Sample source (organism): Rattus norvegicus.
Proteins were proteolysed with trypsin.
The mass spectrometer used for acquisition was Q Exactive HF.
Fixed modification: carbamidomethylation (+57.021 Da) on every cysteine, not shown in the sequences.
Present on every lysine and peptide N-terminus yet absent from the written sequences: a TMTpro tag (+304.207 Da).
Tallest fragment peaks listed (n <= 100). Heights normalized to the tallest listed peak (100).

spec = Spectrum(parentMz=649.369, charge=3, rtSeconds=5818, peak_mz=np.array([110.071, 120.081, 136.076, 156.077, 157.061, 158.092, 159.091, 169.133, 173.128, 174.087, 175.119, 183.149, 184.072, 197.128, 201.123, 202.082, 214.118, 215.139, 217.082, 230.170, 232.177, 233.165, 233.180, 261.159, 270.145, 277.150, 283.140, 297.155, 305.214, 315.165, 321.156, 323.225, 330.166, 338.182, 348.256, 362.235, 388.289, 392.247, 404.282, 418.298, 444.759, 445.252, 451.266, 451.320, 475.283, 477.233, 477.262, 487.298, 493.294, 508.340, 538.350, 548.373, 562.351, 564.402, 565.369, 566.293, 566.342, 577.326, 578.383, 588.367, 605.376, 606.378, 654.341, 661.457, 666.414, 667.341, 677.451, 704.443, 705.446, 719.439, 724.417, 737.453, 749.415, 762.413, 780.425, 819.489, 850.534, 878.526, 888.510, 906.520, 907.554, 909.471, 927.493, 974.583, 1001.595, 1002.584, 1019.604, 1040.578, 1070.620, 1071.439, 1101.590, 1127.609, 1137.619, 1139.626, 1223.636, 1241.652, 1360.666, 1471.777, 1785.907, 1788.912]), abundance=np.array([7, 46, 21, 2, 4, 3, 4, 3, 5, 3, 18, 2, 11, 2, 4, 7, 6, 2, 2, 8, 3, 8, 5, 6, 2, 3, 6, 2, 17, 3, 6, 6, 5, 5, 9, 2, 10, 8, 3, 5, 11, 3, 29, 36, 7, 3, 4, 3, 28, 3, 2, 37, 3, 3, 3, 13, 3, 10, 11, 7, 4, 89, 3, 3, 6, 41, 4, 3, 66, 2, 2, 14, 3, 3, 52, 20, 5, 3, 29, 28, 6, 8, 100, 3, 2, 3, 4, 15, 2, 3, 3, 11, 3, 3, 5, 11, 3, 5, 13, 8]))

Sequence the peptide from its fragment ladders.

From precursor m/z 649.369 and charge 3+, the neutral mass comes to 1945.085 Da.

The y ions, taken from the C-terminus, build up from water plus a proton (19.018):
y1 175.119: +156.101 = R
y2 338.182: +163.063 = Y
y3 451.266: +113.084 = L/I
y4 566.293: +115.027 = D
y5 667.341: +101.048 = T
y6 780.425: +113.084 = L/I
y7 927.493: +147.068 = F
y8 1040.578: +113.085 = L/I
y9 1127.609: +87.031 = S
y10 1241.652: +114.043 = N
Gap from the last y ion to MH+: 704.44 = a gap, not read here

Start at 1.007 (a proton) and follow the b series from the N-terminus:
b1 392.247: +391.240 = S with the terminal +304.21
b2 493.294: +101.047 = T
b3 606.378: +113.084 = L/I
b4 705.446: +99.068 = V
b5 819.489: +114.043 = N
b6 906.520: +87.031 = S
b7 1019.604: +113.084 = L/I

We match the spectrum to STLVNSLFLTDLYR, calculated mass 1945.085 Da. Caveat: nothing in these steps tells L from I.

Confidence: 0.99
Annotated peaks: {"y1": 175.119, "y2": 338.182, "y3": 451.266, "y4": 566.293, "y5": 667.341, "y6": 780.425, "y7": 927.493, "y8": 1040.578, "y9": 1127.609, "y10": 1241.652, "b1": 392.247, "b2": 493.294, "b3": 606.378, "b4": 705.446, "b5": 819.489, "b6": 906.520, "b7": 1019.604, "y1-NH3": 158.092, "y2-NH3": 321.156, "y6-H2O": 762.413, "y10-H2O": 1223.636, "b2-H2O": 475.283, "b3-H2O": 588.367, "b6-H2O": 888.510, "b7-H2O": 1001.595, "b7-NH3": 1002.584, "a3": 578.383, "a4": 677.451, "a6": 878.526, "int(SL-CO)": 173.128, "int(NS-CO)": 174.087, "int(NS-H2O)": 184.072, "int(TL-H2O)": 197.128, "int(SL)": 201.123, "int(NS)": 202.082, "int(VN)": 214.118, "int(TL)": 215.139, "int(TD)": 217.082, "int(LF-CO)": 233.165, "int(LF)": 261.159, "int(NSL-H2O)": 297.155, "int(NSL)": 315.165, "int(LTD)": 330.166, "int(FLTD)": 477.233, "imm. F": 120.081, "imm. Y": 136.076, "whole tag": 305.214}